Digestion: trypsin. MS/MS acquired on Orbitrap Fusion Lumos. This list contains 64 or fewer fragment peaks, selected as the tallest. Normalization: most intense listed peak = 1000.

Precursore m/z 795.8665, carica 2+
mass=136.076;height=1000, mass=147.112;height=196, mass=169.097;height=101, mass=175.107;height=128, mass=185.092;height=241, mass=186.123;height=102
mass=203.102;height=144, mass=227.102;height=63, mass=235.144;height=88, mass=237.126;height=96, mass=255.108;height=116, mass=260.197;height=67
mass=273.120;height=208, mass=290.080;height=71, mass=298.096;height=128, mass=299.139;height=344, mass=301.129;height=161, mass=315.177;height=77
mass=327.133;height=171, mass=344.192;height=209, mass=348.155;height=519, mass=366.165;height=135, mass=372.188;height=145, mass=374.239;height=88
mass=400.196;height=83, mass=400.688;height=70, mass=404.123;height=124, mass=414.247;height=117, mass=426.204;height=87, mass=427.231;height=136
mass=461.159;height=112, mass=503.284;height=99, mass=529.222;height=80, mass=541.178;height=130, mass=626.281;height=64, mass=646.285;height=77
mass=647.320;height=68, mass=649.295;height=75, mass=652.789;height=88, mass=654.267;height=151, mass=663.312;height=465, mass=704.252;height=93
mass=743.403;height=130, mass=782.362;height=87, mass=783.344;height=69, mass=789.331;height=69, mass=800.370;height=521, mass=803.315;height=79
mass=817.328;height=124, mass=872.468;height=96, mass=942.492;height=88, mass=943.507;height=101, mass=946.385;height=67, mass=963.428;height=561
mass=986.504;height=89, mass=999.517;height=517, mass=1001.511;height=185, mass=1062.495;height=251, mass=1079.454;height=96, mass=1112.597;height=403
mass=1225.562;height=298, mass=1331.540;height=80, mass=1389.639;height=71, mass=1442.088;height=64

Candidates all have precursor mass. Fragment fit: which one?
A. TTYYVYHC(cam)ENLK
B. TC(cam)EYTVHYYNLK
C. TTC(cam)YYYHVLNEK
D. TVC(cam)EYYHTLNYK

Option A. The number of matched b and y ions is 14 for A, 4 for B, 3 for C and 1 for D.

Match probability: 0.99
Assigned peaks: 136.076 (immonium Y), 147.112 (y(1)), 175.107 (a(2)), 185.092 (b(2)-H2O), 203.102 (b(2)), 260.197 (y(2)), 290.080 (internal C(cam)E), 298.096 (internal HC(cam)), 299.139 (internal YY-CO), 301.129 (internal YH), 327.133 (internal YY), 348.155 (b(3)-H2O), 366.165 (b(3)), 374.239 (y(3)), 400.196 (internal VYH), 400.688 (y(6)++), 404.123 (internal C(cam)EN), 426.204 (internal YYV), 461.159 (internal YHC(cam)), 503.284 (y(4)), 529.222 (b(4)), 541.178 (internal HC(cam)EN), 646.285 (y(5)-NH3), 663.312 (y(5)), 782.362 (y(6)-H2O), 783.344 (y(6)-NH3), 800.370 (y(6)), 963.428 (y(7)), 1062.495 (y(8)), 1225.562 (y(9)), 1331.540 (b(10))